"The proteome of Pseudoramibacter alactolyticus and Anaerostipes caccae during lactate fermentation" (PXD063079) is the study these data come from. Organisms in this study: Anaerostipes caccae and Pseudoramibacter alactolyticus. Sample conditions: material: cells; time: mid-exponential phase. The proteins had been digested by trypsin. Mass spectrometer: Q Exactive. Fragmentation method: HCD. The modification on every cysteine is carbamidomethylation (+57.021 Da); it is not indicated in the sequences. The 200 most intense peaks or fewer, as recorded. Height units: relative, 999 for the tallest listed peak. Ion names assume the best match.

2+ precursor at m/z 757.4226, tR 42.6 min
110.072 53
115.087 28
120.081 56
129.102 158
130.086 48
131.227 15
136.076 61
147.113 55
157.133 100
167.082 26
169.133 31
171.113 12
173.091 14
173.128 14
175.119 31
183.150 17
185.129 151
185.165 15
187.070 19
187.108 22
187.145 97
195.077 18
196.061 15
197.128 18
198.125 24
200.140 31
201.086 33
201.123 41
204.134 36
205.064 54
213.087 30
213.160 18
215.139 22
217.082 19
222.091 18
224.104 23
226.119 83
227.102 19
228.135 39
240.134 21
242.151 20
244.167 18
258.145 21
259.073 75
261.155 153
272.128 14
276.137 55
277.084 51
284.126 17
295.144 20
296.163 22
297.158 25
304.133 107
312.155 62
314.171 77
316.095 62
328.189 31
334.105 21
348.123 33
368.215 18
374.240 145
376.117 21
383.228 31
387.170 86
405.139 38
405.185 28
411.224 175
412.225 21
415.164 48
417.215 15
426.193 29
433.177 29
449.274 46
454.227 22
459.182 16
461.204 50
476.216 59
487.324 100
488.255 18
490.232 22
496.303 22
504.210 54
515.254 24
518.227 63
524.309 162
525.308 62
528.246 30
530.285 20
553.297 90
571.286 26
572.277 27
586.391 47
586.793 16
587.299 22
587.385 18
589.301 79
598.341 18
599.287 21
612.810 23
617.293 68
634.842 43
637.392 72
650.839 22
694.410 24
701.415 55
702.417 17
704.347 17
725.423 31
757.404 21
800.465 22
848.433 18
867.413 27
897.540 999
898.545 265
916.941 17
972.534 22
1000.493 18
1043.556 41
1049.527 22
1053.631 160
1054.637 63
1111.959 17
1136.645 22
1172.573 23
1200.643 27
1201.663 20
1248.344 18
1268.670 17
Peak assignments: 147.113 -> y1 +K | 204.134 -> y2 +G | 261.155 -> y3 +G | 374.240 -> y4 +I | 487.324 -> y5 +I | 586.391 -> y6 +V | 701.415 -> y7 +D | 897.540 -> y9 +PV | 449.274 -> y9²⁺ | 1053.631 -> y11 +GV | 185.129 -> b2 +LA | 314.171 -> b3 +E | 461.204 -> b4 +M[Oxidation] | 518.227 -> b5 +G | 617.293 -> b6 +V | 129.102 -> y1-H2O | 130.086 -> y1-NH3 | 187.108 -> y2-NH3 | 296.163 -> b3-H2O | 454.227 -> b5-CH4SO | 553.297 -> b6-CH4SO | 599.287 -> b6-H2O | 157.133 -> a2 | 490.232 -> a5 | 589.301 -> a6 | 725.423 -> precursor-CH4SO²⁺ | 169.133 -> internal VP-CO | 171.113 -> internal IG | 173.091 -> internal AE-CO | 185.165 -> internal VI-CO | 197.128 -> internal VP | 201.086 -> internal AE | 205.064 -> internal M[Oxidation]G | 213.160 -> internal VI | 228.135 -> internal IGG | 259.073 -> internal EM[Oxidation]-H2O | 277.084 -> internal EM[Oxidation] | 304.133 -> internal M[Oxidation]GV | 312.155 -> internal PVD | 316.095 -> internal EM[Oxidation]G-H2O | 328.189 -> internal DVI | 334.105 -> internal EM[Oxidation]G | 348.123 -> internal AEM[Oxidation] | 411.224 -> internal VPVD | 433.177 -> internal EM[Oxidation]GV | 524.309 -> internal PVDVI | 637.392 -> internal PVDVII | 412.225 -> internal VPVD M+1 | 525.308 -> internal PVDVI M+1 | 702.417 -> y7 M+1 | 898.545 -> y9 M+1 | 1054.637 -> y11 M+1
Top candidate: LAEM[Oxidation]GVPVDVIIGGK
Match confidence: 99%
Could also be: nothing close
Modifications: oxidation on M4
Elemental formula: C67H116N16O21S
Theoretical neutral mass: 1512.8222 Da
Error: +5.6 ppm
Matched intensity: 67%
Backbone bonds with an ion: 12 of 14
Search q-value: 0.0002
Taxon: Anaerostipes caccae
Neutral mass: 1512.831 Da
Residues the ladder does not order: L1-A2, P7-V8